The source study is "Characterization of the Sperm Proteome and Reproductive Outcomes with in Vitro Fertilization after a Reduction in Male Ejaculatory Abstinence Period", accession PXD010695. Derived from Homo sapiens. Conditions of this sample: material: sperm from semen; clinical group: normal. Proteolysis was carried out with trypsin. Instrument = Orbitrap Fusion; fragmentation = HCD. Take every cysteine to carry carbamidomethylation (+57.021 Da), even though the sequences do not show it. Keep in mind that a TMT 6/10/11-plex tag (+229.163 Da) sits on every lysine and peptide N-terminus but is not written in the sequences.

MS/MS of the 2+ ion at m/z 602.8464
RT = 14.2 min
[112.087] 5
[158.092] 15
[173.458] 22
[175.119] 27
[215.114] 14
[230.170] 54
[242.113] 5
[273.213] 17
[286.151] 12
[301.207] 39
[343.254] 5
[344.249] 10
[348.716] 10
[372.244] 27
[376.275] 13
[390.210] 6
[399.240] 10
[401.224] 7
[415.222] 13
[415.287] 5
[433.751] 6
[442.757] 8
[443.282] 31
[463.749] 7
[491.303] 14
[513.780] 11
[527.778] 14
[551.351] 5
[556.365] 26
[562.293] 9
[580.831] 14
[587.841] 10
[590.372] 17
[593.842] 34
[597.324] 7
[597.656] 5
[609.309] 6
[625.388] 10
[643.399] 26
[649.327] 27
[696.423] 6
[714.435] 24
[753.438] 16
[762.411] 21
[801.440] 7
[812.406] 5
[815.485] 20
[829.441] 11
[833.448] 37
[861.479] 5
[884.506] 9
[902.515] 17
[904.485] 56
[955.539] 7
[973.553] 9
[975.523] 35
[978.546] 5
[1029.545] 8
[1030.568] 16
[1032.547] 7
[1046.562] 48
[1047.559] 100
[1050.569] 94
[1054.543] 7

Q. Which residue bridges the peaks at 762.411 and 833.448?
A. The residue matching the gap of 71.037 is alanine (A), residue mass 71.037.

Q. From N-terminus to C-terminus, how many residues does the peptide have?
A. Number of residues: 11.

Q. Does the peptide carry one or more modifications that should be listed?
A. None to report.

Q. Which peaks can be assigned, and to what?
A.
112.09: R-NH3 immonium
158.09: y1-NH3
175.12: y1
215.11: y2-NH3
230.17: tag ion
273.21: a1
286.15: y3-NH3
301.21: b1
344.25: a2
372.24: b2
390.21: y4
415.29: a3
443.28: b3
556.37: b4
562.29: y6
593.84: prec-H2O^2+
625.39: b5-H2O
643.40: b5
649.33: y7
696.42: b6-H2O
714.44: b6
762.41: y8
815.49: b7
833.45: y9
884.51: b8-H2O
902.52: b8
904.49: y10
955.54: b9-H2O
973.55: b9
1030.57: b10

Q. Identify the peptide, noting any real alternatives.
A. AAALSATSAGR
Conf.: very strong, 99%
Close rivals: nothing close

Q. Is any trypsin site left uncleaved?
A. No, none.

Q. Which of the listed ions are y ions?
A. y1, y4, y6, y7, y8, y9 and y10.

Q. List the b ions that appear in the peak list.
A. b1, b2, b3, b4, b5, b6, b7, b8, b9 and b10.